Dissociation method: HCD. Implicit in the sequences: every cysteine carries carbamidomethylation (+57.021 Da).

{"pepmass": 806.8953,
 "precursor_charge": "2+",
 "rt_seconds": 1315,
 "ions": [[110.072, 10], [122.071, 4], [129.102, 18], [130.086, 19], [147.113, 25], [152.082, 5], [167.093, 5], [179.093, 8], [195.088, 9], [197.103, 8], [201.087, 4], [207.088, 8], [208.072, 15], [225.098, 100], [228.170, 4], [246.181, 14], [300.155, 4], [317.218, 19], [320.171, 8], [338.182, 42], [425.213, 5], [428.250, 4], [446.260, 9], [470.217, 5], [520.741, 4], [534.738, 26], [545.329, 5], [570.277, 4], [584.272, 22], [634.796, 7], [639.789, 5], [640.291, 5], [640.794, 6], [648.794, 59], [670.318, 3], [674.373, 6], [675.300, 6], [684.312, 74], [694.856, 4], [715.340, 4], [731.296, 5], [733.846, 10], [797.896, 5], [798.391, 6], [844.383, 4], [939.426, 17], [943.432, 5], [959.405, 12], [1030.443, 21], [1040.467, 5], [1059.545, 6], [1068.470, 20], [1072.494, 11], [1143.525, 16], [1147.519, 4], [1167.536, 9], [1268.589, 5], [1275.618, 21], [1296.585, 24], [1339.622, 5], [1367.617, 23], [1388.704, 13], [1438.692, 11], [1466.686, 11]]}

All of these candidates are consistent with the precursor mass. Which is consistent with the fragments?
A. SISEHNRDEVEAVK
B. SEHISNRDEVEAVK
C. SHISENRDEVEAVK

Option: C; peptide: SHISENRDEVEAVK. How many b and y ions match? 19 for A, 19 for B and 25 for C.

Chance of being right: 90%
Interpreted peaks:
110.072 → Imm-H
129.102 → y(1)-H2O
130.086 → y(1)-NH3
147.113 → y(1)
197.103 → a(2)
201.087 → internal EA
207.088 → b(2)-H2O
225.098 → b(2)
228.170 → y(2)-H2O
246.181 → y(2)
300.155 → internal VEA
317.218 → y(3)
320.171 → b(3)-H2O
338.182 → b(3)
425.213 → b(4)
428.250 → y(4)-H2O
446.260 → y(4)
470.217 → b(8) 2+
534.738 → b(9) 2+
545.329 → y(5)
584.272 → b(10) 2+
639.789 → b(11)-H2O 2+
640.291 → b(11)-H2O 2+ M+1
640.794 → b(11)-H2O 2+ M+2
648.794 → b(11) 2+
674.373 → y(6)
684.312 → b(12) 2+
694.856 → y(12) 2+
733.846 → b(13) 2+
797.896 → p-H2O 2+
798.391 → p-NH3 2+
939.426 → b(8)
1059.545 → y(9)
1068.470 → b(9)
1167.536 → b(10)
1268.589 → a(11)
1275.618 → y(11)
1296.585 → b(11)
1339.622 → a(12)
1367.617 → b(12)
1388.704 → y(12)
1438.692 → a(13)
1466.686 → b(13)